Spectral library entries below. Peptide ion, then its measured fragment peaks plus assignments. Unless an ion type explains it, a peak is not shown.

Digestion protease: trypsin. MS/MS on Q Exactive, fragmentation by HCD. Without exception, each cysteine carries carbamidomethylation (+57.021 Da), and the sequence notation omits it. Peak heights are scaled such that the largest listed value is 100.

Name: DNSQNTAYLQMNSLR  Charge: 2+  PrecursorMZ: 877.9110
136.076 17 imm(Y)
158.092 5 y1-NH3
175.119 39 y1
198.087 13 int. SQ-H2O
201.123 4 int. SL
202.082 17 a2
212.066 17 b2-H2O
213.051 15 b2-NH3
215.114 4 int. QN-CO
216.098 44 int. SQ
230.077 69 b2
242.150 6 int. LQ
243.108 11 int. QN
269.124 4 int. NTA-H2O
287.135 4 int. NTA
288.203 16 y2
289.114 5 a3
299.098 33 b3-H2O
300.082 11 b3-NH3
312.131 8 int. NSQ-H2O
317.109 25 b3
330.140 14 int. NSQ
358.208 4 y3-NH3
375.235 22 y3
405.213 5 int. YLQ
427.156 13 b4-H2O
428.141 5 b4-NH3
431.189 4 int. SQNT
445.169 4 b4
472.252 5 y4-NH3
489.278 34 y4
542.184 8 b5-NH3
559.211 5 b5
603.289 6 y5-NH3
620.318 50 y5
642.247 4 b6-H2O
643.233 5 b6-NH3
660.257 4 b6
710.851 6 y12-H2O++
714.270 7 b7-NH3
730.365 4 y6-H2O
731.351 11 y6-NH3
748.376 71 y6
844.435 4 y7-NH3
861.460 85 y7
1007.505 6 y8-NH3
1024.524 100 y8
1078.537 4 y9-NH3
1095.561 70 y9
1178.600 5 y10-H2O
1179.584 4 y10-NH3
1196.607 39 y10
1292.638 8 y11-H2O
1293.632 17 y11-NH3
1310.653 38 y11
1421.693 7 y12-NH3
1438.723 4 y12
Estimated confidence: 0.99

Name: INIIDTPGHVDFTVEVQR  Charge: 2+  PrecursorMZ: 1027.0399
173.128 2 int. TV-CO
175.119 15 y1
183.113 8 int. TV-H2O
195.088 2 int. GH
199.180 4 int. II-CO
200.139 11 a2
201.123 4 int. TV
209.139 3 int. HV-CO
211.108 9 b2-NH3
217.082 4 int. DT
227.175 3 int. II
228.134 100 b2
229.118 3 int. ID
237.134 3 int. HV
286.152 2 y2-NH3
292.140 7 int. PGH
303.177 8 y2
312.155 4 int. IDT-H2O
313.223 3 a3
330.165 7 int. IDT
341.218 49 b3
342.204 5 int. IID
391.208 5 int. PGHV
402.246 13 y3
426.307 3 a4
443.249 3 int. IIDT
454.302 4 b4
456.245 5 int. NIID
506.236 5 int. PGHVD
531.288 10 y4
569.331 4 b5
615.318 11 y10++
630.358 5 y5
643.828 5 y11++
652.366 3 b6-H2O
670.377 4 b6
683.346 2 y12-H2O++
692.354 29 y12++
731.404 9 y6
742.878 19 y13++
791.383 3 y14-H2O++
791.885 3 y14-NH3++
800.386 2 y14++
800.894 3 y14++ 13C
847.925 3 y15-H2O++
856.932 7 y15++
878.472 30 y7
904.472 3 y16-H2O++
913.478 7 y16++
961.505 5 b9
970.494 3 y17++
976.479 4 y8-NH3
993.500 28 y8
1018.035 5 precursor-H2O++
1018.533 9 precursor-NH3++
1092.569 19 y9
1175.610 2 b11
1229.626 8 y10
1286.649 13 y11
1383.701 72 y12
1484.747 16 y13
1581.766 5 y14-H2O
1582.748 4 y14-NH3
1599.776 22 y14
1712.862 7 y15
Estimated confidence: 0.99

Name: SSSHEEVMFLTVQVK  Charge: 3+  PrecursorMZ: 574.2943
120.081 100 imm(F)
129.102 20 y1-H2O
130.086 10 y1-NH3
147.113 16 y1
173.128 14 int. TV-CO
183.113 9 int. TV-H2O
187.144 6 int. LT-CO
197.128 5 int. LT-H2O
200.139 10 int. VQ-CO
201.123 31 int. TV
211.108 4 int. EV-H2O
215.139 9 int. LT
225.098 5 int. SH
228.134 19 int. VQ
229.118 15 int. EV
233.165 15 int. FL-CO
244.093 4 b3-H2O
246.181 16 y2
251.121 11 int. MF-CO
261.159 7 int. FL
267.109 3 int. HE
279.115 4 int. MF
327.202 3 int. VQV
329.182 24 int. TVQ
344.197 6 int. FLT-H2O
356.229 15 y3-H2O
357.213 18 y3-NH3
362.207 4 int. FLT
371.168 5 a4
374.239 15 y3
381.152 3 b4-H2O
396.151 4 int. HEE
399.162 10 b4
408.753 4 y7-H2O++
428.250 5 int. TVQV
442.265 5 int. LTVQ
473.308 22 y4
495.220 3 int. HEEV
500.211 3 a5
528.205 18 b5
629.251 5 a6
639.236 5 b6-H2O
657.247 46 b6
669.427 5 y6-H2O
687.439 32 y6
728.320 13 a7
738.304 8 b7-H2O
756.315 61 b7
816.494 3 y7-H2O
834.508 21 y7
859.363 4 a8
869.340 5 b8-H2O
887.356 31 b8
1006.425 3 a9
1034.422 8 b9
Estimated confidence: 0.99

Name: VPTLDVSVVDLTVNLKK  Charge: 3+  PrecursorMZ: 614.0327
129.102 79 y1-H2O
130.086 30 y1-NH3
147.113 47 y1
169.134 25 a2
197.128 38 b2
275.207 30 y2
294.181 22 int. PTL-H2O
312.156 21 int. TLD-H2O
312.191 17 int. PTL
314.171 13 int. VVD
315.165 28 int. TVN
327.202 14 int. VNL
328.187 11 int. LDV
330.166 42 int. TLD
388.291 12 y3
401.203 13 int. DVSV
408.271 20 y7++
427.219 100 int. PTLD
428.251 18 int. LTVN
429.233 12 int. TLDV
465.782 7 y8++
498.293 11 a5
502.334 41 y4
508.277 17 b5-H2O
526.287 65 b5
601.403 50 y5
625.356 23 b6
694.377 62 b7-H2O
702.450 81 y6
712.386 43 b7
771.958 11 y14++
793.443 18 b8-H2O
811.455 25 b8
815.535 43 y7
930.560 90 y8
1025.544 15 b10
1029.631 52 y9
1215.727 17 y11
Estimated confidence: 0.95

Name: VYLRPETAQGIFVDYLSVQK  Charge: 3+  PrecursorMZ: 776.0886
169.097 7 int. SV-H2O
171.113 10 int. GI
173.092 7 int. TA
173.128 14 int. LS-CO
183.113 9 int. LS-H2O
186.087 37 int. QG
187.107 12 int. SV
199.107 9 int. PE-CO
200.103 8 int. AQ
201.123 23 int. LS
215.103 9 int. VD
219.149 43 int. FV-CO
227.102 14 int. PE
228.134 22 int. VQ
233.165 20 int. IF-CO
235.144 46 a2
247.144 18 int. FV
249.160 14 int. YL-CO
251.102 17 int. DY-CO
257.160 26 y2-H2O
258.145 42 y2-NH3
261.159 13 int. IF
263.139 24 b2
275.171 36 y2
277.155 8 int. YL
279.097 17 int. DY
299.171 26 int. QGI
315.166 11 int. SVQ
318.181 8 int. GIF
362.171 25 int. FVD
374.239 27 y3
378.165 11 int. VDY
392.180 14 int. DYL
461.272 67 y4
529.786 12 b9++
532.324 20 b4
549.291 8 b10-H2O++
558.296 45 b10++
574.356 19 y5
614.837 8 b11++
737.418 27 y6
758.420 10 b6
852.445 52 y7
859.469 8 b7
902.510 12 a8
930.504 29 b8
951.514 35 y8
1030.569 9 a9
1058.564 23 b9
1087.592 18 a10
1098.582 45 y9
1115.584 100 b10
1200.674 22 a11
1228.672 32 b11
Estimated confidence: 0.99